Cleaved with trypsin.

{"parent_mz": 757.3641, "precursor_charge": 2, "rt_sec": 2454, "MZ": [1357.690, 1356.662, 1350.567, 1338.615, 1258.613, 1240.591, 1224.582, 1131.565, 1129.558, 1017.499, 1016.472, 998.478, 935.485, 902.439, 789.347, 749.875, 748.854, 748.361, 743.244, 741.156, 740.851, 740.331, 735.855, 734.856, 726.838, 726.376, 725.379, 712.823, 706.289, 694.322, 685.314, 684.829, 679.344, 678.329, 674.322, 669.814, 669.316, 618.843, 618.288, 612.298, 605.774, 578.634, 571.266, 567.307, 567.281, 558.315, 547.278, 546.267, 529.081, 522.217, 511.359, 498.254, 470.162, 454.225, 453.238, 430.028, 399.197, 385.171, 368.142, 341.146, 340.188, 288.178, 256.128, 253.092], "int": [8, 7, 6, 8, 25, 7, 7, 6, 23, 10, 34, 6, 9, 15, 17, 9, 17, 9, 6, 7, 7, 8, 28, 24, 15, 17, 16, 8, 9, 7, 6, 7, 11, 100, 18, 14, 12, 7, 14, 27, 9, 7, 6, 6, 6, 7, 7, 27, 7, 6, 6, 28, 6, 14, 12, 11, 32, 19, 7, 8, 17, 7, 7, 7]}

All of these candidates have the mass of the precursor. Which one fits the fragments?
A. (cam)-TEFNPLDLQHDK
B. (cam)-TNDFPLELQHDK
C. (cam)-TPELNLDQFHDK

C fits best.

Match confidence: 85%
Identified fragments:
- 253.092: int(HD)
- 256.128: b_2
- 340.188: int(PEL)
- 385.171: b_3
- 399.197: y_3
- 454.225: int(PELN)
- 498.254: b_4
- 546.267: y_4
- 612.298: b_5
- 618.288: b_10-17^2
- 669.814: y_11-17^2
- 674.322: y_5
- 678.329: y_11^2
- 725.379: b_6
- 748.361: p-18^2
- 748.854: p-17^2
- 789.347: y_6
- 902.439: y_7
- 998.478: y_8-18
- 1016.472: y_8
- 1129.558: y_9
- 1240.591: y_10-18
- 1258.613: y_10
- 1338.615: y_11-17